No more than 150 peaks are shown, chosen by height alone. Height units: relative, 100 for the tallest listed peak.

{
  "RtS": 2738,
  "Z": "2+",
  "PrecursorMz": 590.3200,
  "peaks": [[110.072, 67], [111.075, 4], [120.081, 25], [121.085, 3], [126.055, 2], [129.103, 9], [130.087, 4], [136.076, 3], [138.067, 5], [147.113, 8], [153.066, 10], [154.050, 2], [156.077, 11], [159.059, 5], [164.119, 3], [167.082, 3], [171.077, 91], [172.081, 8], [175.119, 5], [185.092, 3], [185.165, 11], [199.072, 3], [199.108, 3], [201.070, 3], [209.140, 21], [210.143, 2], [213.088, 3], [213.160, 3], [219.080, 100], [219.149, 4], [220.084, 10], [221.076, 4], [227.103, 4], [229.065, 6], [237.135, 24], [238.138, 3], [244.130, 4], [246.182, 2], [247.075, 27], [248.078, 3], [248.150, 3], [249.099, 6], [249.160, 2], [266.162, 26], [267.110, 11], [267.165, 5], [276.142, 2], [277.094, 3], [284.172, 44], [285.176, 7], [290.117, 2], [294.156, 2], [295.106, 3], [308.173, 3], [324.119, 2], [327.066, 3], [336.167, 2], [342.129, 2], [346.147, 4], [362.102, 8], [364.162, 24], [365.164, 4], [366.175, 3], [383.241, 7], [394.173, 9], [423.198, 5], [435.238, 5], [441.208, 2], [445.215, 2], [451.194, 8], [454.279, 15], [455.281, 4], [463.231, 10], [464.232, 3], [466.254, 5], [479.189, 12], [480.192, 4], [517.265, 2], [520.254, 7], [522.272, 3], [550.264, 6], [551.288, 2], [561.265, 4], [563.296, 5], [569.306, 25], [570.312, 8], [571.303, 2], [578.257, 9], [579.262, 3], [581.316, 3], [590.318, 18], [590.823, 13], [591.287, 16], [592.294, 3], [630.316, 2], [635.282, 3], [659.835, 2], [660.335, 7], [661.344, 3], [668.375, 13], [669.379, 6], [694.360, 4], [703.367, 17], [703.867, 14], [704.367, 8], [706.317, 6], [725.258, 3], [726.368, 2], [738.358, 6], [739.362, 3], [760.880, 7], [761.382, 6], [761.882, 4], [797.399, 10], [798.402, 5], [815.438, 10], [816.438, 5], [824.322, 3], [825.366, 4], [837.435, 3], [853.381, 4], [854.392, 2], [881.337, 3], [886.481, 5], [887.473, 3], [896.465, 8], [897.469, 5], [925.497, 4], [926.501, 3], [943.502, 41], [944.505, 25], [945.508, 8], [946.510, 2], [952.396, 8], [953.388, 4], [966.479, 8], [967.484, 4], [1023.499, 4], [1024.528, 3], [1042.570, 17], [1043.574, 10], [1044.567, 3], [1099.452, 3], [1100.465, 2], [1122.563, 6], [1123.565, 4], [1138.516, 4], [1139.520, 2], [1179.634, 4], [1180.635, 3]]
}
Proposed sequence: HVGAFVDAVHK
Certainty: confident, 99%
Other contenders: none found
Formula: C54H82N16O14
Calculated monoisotopic mass: 1178.6196 Da
Mass error: +4.9 ppm
Protein match: Uroporphyrinogen decarboxylase (UROD, P06132)
Precursor neutral mass: 1178.625 Da
Interpreted peaks:
110.072: Imm-H
111.075: Imm-H M+1
120.081: Imm-F
121.085: Imm-F M+1
129.103: y1-H2O
130.087: y1-NH3
147.113: y1
209.140: a2
210.143: a2 M+1
237.135: b2
238.138: b2 M+1
266.162: a3
267.165: a3 M+1
284.172: y2
285.176: y2 M+1
294.156: b3
308.173: int. AVH
383.241: y3
423.198: int. DAVH
454.279: y4
455.281: y4 M+1
517.265: b10++
569.306: y5
570.312: y5 M+1
581.316: parent-H2O++
590.318: parent++
590.823: parent++ M+1
668.375: y6
669.379: y6 M+1
797.399: b8
798.402: b8 M+1
815.438: y7
816.438: y7 M+1
886.481: y8
896.465: b9
897.469: b9 M+1
925.497: y9-H2O
926.501: y9-H2O M+1
943.502: y9
944.505: y9 M+1
945.508: y9 M+2
946.510: y9 M+3
1042.570: y10
1043.574: y10 M+1
1179.634: parent
1180.635: parent M+1

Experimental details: The origin of the sample is Homo sapiens. Fragmentation | HCD.